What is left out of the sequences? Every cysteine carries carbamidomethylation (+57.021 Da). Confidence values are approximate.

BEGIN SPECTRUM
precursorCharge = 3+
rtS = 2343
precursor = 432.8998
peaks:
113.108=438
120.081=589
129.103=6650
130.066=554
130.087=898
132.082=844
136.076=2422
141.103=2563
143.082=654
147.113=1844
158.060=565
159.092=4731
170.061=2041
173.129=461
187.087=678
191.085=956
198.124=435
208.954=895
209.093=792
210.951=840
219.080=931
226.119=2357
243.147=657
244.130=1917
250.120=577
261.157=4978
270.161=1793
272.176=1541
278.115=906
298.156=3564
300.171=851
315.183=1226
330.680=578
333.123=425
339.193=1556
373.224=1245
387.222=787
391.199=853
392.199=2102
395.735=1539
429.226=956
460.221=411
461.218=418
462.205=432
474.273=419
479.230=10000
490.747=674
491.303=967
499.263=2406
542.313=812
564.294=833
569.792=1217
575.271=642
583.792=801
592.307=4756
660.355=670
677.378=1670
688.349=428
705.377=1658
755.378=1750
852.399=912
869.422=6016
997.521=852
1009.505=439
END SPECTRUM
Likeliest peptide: IWKNYLSMNK
How sure: secure
Elemental formula: C60H93N15O15S; Monoisotopic mass: 1295.6696 Da; Share of listed intensity explained: 64%; Backbone bonds with an ion: 8 of 9; Protein: Beta-galactoside alpha-2,6-sialyltransferase 1 (ST6GAL1, P15907); Observed mass: 1295.678 Da; Residues whose order the peaks leave open: I1-W2
Peak annotations: 147.11 [y1], 261.16 [y2], 392.20 [y3], 479.23 [y4], 755.38 [y6], 869.42 [y7], 997.52 [y8], 499.26 [y8++], 300.17 [b2], 542.31 [b4], 705.38 [b5], 129.10 [y1-H2O], 130.09 [y1-NH3], 243.15 [y2-H2O], 244.13 [y2-NH3], 461.22 [y4-H2O], 462.21 [y4-NH3], 852.40 [y7-NH3], 490.75 [y8-NH3++], 583.79 [y9-NH3++], 688.35 [b5-NH3], 272.18 [a2], 677.38 [a5], 191.09 [internal SM-CO], 219.08 [internal SM], 250.12 [internal NY-CO], 278.12 [internal NY], 315.18 [internal WK], 333.12 [internal SMN], 391.20 [internal NYL], 429.23 [internal WKN], 136.08 [immonium Y], 159.09 [immonium W]

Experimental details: The sample was obtained from Homo sapiens. Enzyme: trypsin. The peptide ions were fragmented by HCD.